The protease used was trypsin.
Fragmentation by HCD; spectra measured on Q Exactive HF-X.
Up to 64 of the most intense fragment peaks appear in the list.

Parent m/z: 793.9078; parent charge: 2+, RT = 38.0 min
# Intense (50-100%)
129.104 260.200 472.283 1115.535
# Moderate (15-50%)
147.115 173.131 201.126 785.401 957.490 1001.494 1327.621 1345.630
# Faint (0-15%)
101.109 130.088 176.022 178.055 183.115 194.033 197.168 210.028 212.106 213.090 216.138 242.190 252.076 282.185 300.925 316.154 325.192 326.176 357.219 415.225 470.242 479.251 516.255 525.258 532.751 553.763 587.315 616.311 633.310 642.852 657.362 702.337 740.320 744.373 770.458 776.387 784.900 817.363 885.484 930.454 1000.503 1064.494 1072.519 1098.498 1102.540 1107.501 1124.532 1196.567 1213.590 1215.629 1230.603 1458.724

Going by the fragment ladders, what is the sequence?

With a charge of 2+, the precursor at m/z 793.9078 amounts to 1585.801 Da as a neutral molecule.

y ladder (C-terminus first), start = water + proton (19.018):
y1 147.115: +128.097 = K
y2 260.200: +113.085 = L/I
y4 472.283: +212.083 = a gap, perhaps D + P
y5 587.315: +115.032 = D
y6 702.337: +115.022 = D
y7 817.363: +115.026 = D
y8 930.454: +113.091 = L/I
y9 1001.494: +71.040 = A
y10 1102.540: +101.046 = T
y11 1230.603: +128.063 = Q
y12 1345.630: +115.027 = D
y13 1458.724: +113.094 = L/I
Step from the final y ion to the whole peptide (MH+): 128.08 = K

b series, N-terminal end first, starting from the mass of a proton (1.007):
b2 242.190: +241.183 = a gap, perhaps K + L/I
b3 357.219: +115.029 = D
b 657.362: +300.143 = an open gap
b 770.458: +113.096 = L/I
b 885.484: +115.026 = D
b 1000.503: +115.019 = D
b 1115.535: +115.032 = D
b 1327.621: +212.086 = a gap, perhaps D + P
The whole peptide (MH+ - H2O) lies 241.18 above the last b ion, matching a gap, perhaps K + L/I

That gives KLDQTALDDD[gap 212.086]LK; these steps do not settle the rest. I and L are not distinguished.

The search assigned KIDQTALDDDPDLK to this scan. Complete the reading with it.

212.086: PD, 212.080 by calculation
Total: 1585.784 Da calculated, 1585.801 Da from the precursor.

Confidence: confident, 99%
Peak labels: a(1)+ at 101.109; y(1)-H2O+ at 129.104; y(1)-NH3+ at 130.088; y(1)+ at 147.115; int DP at 213.090; b(2)+ at 242.190; y(2)+ at 260.200; int PDL at 326.176; b(3)+ at 357.219; y(4)+ at 472.283; y(5)+ at 587.315; b(6)+ at 657.362; y(6)+ at 702.337; b(7)+ at 770.458; prec-H2O++ at 784.900; prec-NH3++ at 785.401; y(7)+ at 817.363; b(8)+ at 885.484; y(8)+ at 930.454; b(9)+ at 1000.503; y(9)+ at 1001.494; b(10)-NH3+ at 1098.498; y(10)+ at 1102.540; b(10)+ at 1115.535; y(11)+ at 1230.603; b(12)+ at 1327.621; y(12)+ at 1345.630; y(13)+ at 1458.724